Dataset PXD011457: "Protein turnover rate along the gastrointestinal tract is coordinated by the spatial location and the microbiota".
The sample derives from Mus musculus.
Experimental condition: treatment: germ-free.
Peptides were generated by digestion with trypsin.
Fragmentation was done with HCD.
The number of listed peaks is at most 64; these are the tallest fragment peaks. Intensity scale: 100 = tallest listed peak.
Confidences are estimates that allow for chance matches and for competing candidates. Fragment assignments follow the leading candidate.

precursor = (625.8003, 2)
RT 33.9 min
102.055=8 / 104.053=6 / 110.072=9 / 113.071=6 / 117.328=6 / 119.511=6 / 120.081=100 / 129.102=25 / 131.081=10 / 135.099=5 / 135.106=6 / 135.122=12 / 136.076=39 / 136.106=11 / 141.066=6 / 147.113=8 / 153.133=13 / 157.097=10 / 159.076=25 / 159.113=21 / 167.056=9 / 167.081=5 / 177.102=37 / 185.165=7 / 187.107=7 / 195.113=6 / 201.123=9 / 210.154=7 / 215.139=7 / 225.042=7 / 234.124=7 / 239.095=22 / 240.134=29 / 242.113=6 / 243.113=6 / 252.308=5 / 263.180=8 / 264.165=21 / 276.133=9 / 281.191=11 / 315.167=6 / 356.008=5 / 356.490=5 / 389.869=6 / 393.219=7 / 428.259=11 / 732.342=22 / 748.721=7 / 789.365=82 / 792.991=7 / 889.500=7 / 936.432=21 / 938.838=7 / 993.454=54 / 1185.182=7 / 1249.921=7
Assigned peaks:
153.133  y1 +K(+6.02)
281.191  y2 +Q
428.259  y3 +F
732.342  y6 +GSC(+57.02)
789.365  y7 +G
936.432  y8 +F
993.454  y9 +G
159.076  b2 +AS
315.167  b4 +VG
135.122  y1-18
136.106  y1-17
263.180  y2-18
264.165  y2-17
141.066  b2-18
240.134  b3-18
131.081  a2
129.102  internal VG-28
157.097  internal VG
159.113  internal SV-28
187.107  internal SV
276.133  internal FQ
120.081  immonium F
Assignment: ASVGFGGSC(+57.02)FQK(+6.02) (99%)
Calculated monoisotopic mass: 1249.5857 Da
Mass error: +0.3 ppm
Bonds covered: 8 of 11
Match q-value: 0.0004
Protein match: UDP-glucose 6-dehydrogenase (Ugdh, O70475)
Residues: 268-279
Residues whose order the peaks leave open: A1-S2, G7-C9